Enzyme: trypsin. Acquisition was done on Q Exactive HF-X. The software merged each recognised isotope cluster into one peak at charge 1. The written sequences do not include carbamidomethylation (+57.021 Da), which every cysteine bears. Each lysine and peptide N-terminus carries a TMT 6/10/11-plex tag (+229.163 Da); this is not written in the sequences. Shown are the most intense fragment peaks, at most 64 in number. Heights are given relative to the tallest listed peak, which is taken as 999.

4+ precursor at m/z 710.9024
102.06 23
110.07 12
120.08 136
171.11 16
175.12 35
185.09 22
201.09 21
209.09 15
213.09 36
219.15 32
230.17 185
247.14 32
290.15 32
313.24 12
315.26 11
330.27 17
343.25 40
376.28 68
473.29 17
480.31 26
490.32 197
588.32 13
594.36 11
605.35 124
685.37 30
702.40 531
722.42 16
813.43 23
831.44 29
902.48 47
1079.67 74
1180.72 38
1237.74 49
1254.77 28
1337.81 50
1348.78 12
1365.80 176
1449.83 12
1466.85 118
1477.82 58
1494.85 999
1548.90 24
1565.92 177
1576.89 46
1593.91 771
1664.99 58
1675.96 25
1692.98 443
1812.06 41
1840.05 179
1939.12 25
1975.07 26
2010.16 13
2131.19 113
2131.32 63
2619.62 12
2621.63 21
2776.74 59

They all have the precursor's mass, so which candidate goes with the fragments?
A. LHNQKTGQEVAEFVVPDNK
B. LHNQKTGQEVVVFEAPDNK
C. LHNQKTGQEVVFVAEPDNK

C: LHNQKTGQEVVFVAEPDNK.

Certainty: 0.99
Labelled peaks: 102.06 imm. E | 110.07 imm. H | 120.08 imm. F | 171.11 int. VA | 185.09 int. PD-CO | 201.09 int. AE | 213.09 int. PD | 219.15 int. VF-CO | 230.17 tag ion | 247.14 int. VF | 315.26 a1 | 343.25 b1 | 376.28 y1 | 473.29 y2-NH3 | 480.31 b2 | 490.32 y2 | 588.32 y3-NH3 | 594.36 b3 | 605.35 y3 | 685.37 y4-NH3 | 702.40 y4 | 722.42 b4 | 813.43 y5-H2O | 831.44 y5 | 902.48 y6 | 1079.67 b5 | 1180.72 b6 | 1237.74 b7 | 1337.81 a8 | 1348.78 b8-NH3 | 1365.80 b8 | 1466.85 a9 | 1477.82 b9-NH3 | 1494.85 b9 | 1565.92 a10 | 1576.89 b10-NH3 | 1593.91 b10 | 1664.99 a11 | 1675.96 b11-NH3 | 1692.98 b11 | 1812.06 a12 | 1840.05 b12 | 1939.12 b13 | 2010.16 b14